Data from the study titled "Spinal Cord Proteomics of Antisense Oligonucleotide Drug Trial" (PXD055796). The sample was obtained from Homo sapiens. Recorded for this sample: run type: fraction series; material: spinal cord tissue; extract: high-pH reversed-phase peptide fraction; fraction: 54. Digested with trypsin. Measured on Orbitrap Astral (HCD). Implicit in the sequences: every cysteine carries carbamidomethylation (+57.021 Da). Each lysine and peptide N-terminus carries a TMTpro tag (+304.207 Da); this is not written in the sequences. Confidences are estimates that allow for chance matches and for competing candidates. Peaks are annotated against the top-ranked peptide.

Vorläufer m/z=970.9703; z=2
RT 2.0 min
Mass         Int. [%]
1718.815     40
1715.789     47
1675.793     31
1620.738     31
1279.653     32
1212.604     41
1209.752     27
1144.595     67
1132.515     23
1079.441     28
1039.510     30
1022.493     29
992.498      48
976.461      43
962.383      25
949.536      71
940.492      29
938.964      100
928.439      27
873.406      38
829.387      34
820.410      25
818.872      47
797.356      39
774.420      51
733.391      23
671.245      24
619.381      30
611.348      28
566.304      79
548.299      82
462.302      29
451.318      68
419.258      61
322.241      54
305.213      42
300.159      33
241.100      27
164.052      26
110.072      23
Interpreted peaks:
whole tag: 305.213
b1: 419.258
y1: 451.318
b2: 548.299
y2: 611.348
b4: 733.391
y3: 774.420
parent-CH4SO++: 938.964
y5: 1022.493
Proposed peptide: NEGQDATM[+15.9949]YCK
How sure: almost certain
Close rivals: none in contention
Molecular formula: C68[13C]14H131N17[15N]4O28S2; Mass error: -0.2 ppm; Share of listed intensity explained: 30%; Cleavages seen: 7 of 10; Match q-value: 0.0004; Protein's organism: Homo sapiens; Measured neutral mass: 1939.926 Da; Order taken from the database: G3-Q4, D5-A6, T7-M8